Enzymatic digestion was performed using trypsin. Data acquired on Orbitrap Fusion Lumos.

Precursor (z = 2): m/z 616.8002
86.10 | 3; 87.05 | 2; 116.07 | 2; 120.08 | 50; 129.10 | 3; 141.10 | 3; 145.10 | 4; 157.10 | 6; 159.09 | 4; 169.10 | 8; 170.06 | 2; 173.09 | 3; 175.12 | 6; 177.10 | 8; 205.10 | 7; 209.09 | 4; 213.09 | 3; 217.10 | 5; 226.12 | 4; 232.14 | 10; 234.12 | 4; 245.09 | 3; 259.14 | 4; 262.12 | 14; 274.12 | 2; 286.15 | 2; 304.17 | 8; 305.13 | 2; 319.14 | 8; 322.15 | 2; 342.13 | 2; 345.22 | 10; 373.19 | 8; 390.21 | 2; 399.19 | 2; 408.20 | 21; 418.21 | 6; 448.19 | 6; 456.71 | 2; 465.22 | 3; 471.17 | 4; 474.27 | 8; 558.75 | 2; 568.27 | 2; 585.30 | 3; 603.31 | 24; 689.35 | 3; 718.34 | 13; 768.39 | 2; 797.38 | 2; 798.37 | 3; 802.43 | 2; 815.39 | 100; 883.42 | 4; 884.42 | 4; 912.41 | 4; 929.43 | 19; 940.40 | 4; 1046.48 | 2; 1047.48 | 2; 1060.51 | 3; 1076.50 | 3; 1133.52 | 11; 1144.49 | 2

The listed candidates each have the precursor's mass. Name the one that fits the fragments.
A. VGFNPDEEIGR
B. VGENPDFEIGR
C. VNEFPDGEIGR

The answer is A, VGFNPDEEIGR. Count the b and y ions that match: 15 for A, 7 for B and 5 for C.

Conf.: almost certain
Ion assignments: 86.10 imm. L/I; 87.05 imm. N; 120.08 imm. F; 129.10 a2; 157.10 b2; 175.12 y1; 177.10 int GF-CO; 205.10 int GF; 213.09 int PD; 232.14 y2; 234.12 int FN-CO; 262.12 int FN; 286.15 b3-H2O; 304.17 b3; 319.14 int GFN; 342.13 int PDE; 345.22 y3; 390.21 a4; 399.19 y7-H2O²⁺; 408.20 y7²⁺; 418.21 b4; 456.71 y8-NH3²⁺; 465.22 y8²⁺; 471.17 int PDEE; 474.27 y4; 558.75 y10-NH3²⁺; 585.30 y5-H2O; 603.31 y5; 718.34 y6; 797.38 y7-H2O; 815.39 y7; 912.41 y8-NH3; 929.43 y8; 1076.50 y9; 1133.52 y10
Another precursor seems to contribute: WYDTVYTER/2 at m/z 616.78, with 568.27 y4; 768.39 y6; 883.42 y7; 1046.48 y8